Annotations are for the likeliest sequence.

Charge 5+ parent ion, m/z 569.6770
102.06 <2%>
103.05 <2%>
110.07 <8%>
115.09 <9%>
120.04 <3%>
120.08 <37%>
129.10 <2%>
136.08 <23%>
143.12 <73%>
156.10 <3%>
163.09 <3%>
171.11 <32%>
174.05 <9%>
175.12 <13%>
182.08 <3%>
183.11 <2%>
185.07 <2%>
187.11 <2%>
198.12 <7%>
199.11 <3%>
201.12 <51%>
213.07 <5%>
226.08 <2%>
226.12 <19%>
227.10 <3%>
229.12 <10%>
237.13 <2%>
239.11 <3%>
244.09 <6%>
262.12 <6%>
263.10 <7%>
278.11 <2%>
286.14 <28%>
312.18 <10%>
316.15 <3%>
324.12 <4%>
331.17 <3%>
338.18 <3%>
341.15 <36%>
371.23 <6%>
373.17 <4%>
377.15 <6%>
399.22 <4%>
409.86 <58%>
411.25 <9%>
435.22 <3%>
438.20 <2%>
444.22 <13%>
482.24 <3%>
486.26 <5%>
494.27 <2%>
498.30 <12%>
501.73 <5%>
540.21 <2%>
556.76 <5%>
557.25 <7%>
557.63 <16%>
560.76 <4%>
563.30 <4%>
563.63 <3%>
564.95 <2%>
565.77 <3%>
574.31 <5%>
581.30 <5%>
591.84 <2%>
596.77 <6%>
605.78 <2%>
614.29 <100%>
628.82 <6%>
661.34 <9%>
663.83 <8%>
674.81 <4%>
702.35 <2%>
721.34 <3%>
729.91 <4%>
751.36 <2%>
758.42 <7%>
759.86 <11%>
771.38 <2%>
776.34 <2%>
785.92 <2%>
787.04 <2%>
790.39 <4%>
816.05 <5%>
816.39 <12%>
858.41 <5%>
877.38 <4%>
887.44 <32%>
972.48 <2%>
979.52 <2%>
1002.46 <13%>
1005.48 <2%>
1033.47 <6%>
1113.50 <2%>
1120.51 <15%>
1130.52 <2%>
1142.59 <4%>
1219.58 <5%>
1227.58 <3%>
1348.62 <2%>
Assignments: 175.12 (y1 +R); 312.18 (y2 +H); 411.25 (y3 +V); 574.31 (y4 +Y); 661.34 (y5 +S); 331.17 (y5++); 790.39 (y6 +E); 887.44 (y7 +P); 444.22 (y7++); 1002.46 (y8 +D); 501.73 (y8++); 1130.52 (y9 +Q); 565.77 (y9++); 1227.58 (y10 +P); 614.29 (y10++); 409.86 (y10+++); 663.83 (y11++ +V); 721.34 (y12++ +D); 787.04 (y20+++); 816.05 (y21+++ +S); 171.11 (b2 +GL); 286.14 (b3 +D); 399.22 (b4 +I); 486.26 (b5 +S); 979.52 (b10); 1142.59 (b11 +Y); 628.82 (b12++ +N); 702.35 (b13++ +F); 759.86 (b14++ +D); 435.22 (y7-H2O++); 1113.50 (y9-NH3); 556.76 (y9-H2O++); 557.25 (y9-NH3++); 605.78 (y10-NH3++); 751.36 (b14-NH3++); 143.12 (a2); 371.23 (a4); 183.11 (internal IS-H2O); 198.12 (internal PQ-CO); 199.11 (internal PE-CO); 201.12 (internal IS); 226.12 (internal PQ); 227.10 (internal PE); 229.12 (internal LD); 237.13 (internal HV); 239.11 (internal TH); 244.09 (internal QD); 262.12 (internal NF); 263.10 (internal FD); 278.11 (internal YN); 316.15 (internal DIS); 338.18 (internal VTH); 341.15 (internal PQD); 373.17 (internal DISG); 377.15 (internal NFD); 438.20 (internal PQDP); 540.21 (internal YNFD); 102.06 (imm E); 110.07 (imm H); 120.08 (imm F); 136.08 (imm Y); 816.39 (y21+++ M+1)
Interpretation: GLDISGVTHVYNFDVPQDPESYVHR, very high, 99%
Calculated monoisotopic mass: 2843.3515 Da
Cleavages seen: 19 of 24
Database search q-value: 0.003
Protein's organism: Bacillus subtilis
Stretches of unproven order: G1-L2, G6-V10

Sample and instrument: The sample under study is from Bacillus subtilis subsp. subtilis str. 168. Experimental condition: strain: 168; material: cell debris (insoluble fraction); treatment: in-cell crosslinking with DSSO; fraction: SCX 8. Digestion was done with trypsin. Spectra were acquired on Q Exactive HF.